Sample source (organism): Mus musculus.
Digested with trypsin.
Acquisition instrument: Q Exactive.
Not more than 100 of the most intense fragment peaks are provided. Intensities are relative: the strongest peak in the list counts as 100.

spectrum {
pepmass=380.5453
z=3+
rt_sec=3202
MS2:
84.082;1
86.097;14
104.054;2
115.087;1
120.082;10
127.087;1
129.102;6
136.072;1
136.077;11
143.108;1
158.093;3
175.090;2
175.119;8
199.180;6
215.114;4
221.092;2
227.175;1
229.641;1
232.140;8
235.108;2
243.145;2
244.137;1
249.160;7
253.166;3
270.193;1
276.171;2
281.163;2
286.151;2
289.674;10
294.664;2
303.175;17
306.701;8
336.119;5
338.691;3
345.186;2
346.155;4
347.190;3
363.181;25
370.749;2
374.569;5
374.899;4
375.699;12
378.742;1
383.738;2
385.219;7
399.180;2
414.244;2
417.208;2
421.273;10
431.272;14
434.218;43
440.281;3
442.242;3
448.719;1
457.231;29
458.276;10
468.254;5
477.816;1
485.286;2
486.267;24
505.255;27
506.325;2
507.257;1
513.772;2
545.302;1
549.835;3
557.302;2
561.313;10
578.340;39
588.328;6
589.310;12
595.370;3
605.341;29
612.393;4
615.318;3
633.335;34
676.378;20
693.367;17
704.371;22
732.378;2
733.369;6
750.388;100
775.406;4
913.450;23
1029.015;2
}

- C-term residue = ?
  Arginine, i.e. R.

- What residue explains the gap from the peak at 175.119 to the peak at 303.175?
  For a gap of 128.056, the match is glutamine (Q), with residue mass 128.059.

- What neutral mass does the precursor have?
  That works out to 1138.614 Da: (m/z − 1.00728) × 3.

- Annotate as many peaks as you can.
  m/z 175.119: y1
m/z 303.175: y2
m/z 431.272: y3
m/z 578.340: y4
m/z 289.674: y4++
m/z 693.367: y5
m/z 347.190: y5++
m/z 750.388: y6
m/z 375.699: y6++
m/z 913.450: y7
m/z 457.231: y7++
m/z 513.772: y8++
m/z 227.175: b2
m/z 158.093: y1-NH3
m/z 286.151: y2-NH3
m/z 414.244: y3-NH3
m/z 561.313: y4-NH3
m/z 281.163: y4-NH3++
m/z 732.378: y6-H2O
m/z 733.369: y6-NH3
m/z 448.719: y7-NH3++
m/z 505.255: y8-NH3++
m/z 199.180: a2
m/z 221.092: internal YG
m/z 276.171: internal FK
m/z 336.119: internal YGD
m/z 84.082: imm(K-NH3)
m/z 86.097: imm(L/I)
m/z 120.082: imm(F)
m/z 136.077: imm(Y)

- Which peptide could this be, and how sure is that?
  ILYGDFKQR (0.99)

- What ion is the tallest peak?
  The peak at m/z 750.388 belongs to y6, i.e. the last 6 residues (GDFKQR), charge 1+.